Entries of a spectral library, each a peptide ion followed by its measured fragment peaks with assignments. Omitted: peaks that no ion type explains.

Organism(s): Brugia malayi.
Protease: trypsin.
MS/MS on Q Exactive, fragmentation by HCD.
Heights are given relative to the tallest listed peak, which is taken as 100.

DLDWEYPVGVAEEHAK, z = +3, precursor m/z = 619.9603
102.055:7.6 imm(E)
110.071:23.2 imm(H)
129.102:14.3 y1-H2O+
130.086:6.5 y1-NH3+
136.075:30.0 imm(Y)
143.117:4.6 VA-CO internal
147.112:6.8 y1+
159.091:33.1 imm(W)
169.133:19.9 PV-CO internal
171.112:4.7 VA internal
197.128:10.7 PV internal
201.123:100.0 a2+
209.103:8.7 HA internal
228.134:4.4 GVA internal
229.118:23.9 b2+
254.149:11.4 PVG internal
267.107:6.1 EH internal
274.118:23.2 DW-CO internal
302.113:22.6 DW internal
316.128:9.0 WE internal
344.144:10.7 b3+
353.216:4.3 PVGV internal
355.208:9.4 y3+
431.154:13.0 DWE internal
467.188:4.4 AEEH internal
484.251:4.8 y4+
518.773:11.2 y10++
600.304:12.8 y11++
613.296:4.3 y5+
664.827:4.3 y12++
684.329:14.2 y6+
757.865:5.3 y13++
783.399:4.6 y7+
815.380:6.5 y14++
840.417:25.1 y8+
939.492:5.5 y9+
1036.540:27.0 y10+
Confidence: firm, 99%